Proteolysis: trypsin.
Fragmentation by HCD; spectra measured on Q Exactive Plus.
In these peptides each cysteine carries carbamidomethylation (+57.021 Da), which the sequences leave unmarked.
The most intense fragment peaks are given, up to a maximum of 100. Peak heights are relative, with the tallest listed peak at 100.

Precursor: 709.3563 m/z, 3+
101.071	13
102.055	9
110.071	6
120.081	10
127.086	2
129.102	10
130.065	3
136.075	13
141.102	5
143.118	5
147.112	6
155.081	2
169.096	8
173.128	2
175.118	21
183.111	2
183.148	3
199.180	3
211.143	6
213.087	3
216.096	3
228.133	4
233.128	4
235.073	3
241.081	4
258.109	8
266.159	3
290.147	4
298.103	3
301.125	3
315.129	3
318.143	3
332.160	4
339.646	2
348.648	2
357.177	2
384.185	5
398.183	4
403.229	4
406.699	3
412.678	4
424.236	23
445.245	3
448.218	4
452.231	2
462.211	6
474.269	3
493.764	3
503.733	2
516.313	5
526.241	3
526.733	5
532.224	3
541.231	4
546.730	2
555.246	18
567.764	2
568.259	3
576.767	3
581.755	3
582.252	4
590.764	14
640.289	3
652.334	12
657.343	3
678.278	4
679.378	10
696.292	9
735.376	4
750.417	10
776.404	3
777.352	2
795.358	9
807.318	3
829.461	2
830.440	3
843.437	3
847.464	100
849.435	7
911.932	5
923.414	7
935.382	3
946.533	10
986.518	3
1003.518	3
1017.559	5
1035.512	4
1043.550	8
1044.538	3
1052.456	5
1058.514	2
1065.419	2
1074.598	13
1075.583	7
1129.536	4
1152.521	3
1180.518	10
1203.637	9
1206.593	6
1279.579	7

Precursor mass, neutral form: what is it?
It is 2125.047 Da, since (m/z − 1.00728) × 3 gives that value.

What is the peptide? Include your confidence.
- HKADDEVQEGAVPAYLLDR, confident, 99%

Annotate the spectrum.
175.118 y(1), 290.147 y(2), 403.229 y(3), 516.313 y(4), 679.378 y(5), 750.417 y(6), 847.464 y(7), 424.236 y(7)²⁺, 946.533 y(8), 1017.559 y(9), 1074.598 y(10), 1203.637 y(11), 266.159 b(2), 452.231 b(4), 696.292 b(6), 348.648 b(6)²⁺, 795.358 b(7), 398.183 b(7)²⁺, 923.414 b(8), 462.211 b(8)²⁺, 1052.456 b(9), 526.733 b(9)²⁺, 555.246 b(10)²⁺, 1180.518 b(11), 590.764 b(11)²⁺, 1279.579 b(12), 640.289 b(12)²⁺, 829.461 y(7)-H2O, 830.440 y(7)-NH3, 657.343 y(12)-H2O²⁺, 678.278 b(6)-H2O, 339.646 b(6)-H2O²⁺, 777.352 b(7)-H2O, 546.730 b(10)-NH3²⁺, 581.755 b(11)-H2O²⁺, 582.252 b(11)-NH3²⁺, 1152.521 a(11), 141.102 int. PA-CO, 169.096 int. PA, 228.133 int. VQ, 258.109 int. QE, 315.129 int. QEG, 332.160 int. PAY, 357.177 int. EVQ, 445.245 int. PAYL, 101.071 Imm-Q, 102.055 Imm-E, 110.071 Imm-H, 136.075 Imm-Y

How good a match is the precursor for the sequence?
From the calculated m/z, 709.3553, an error of +1.4 ppm follows.

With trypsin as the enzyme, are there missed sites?
The count is 1, after K2.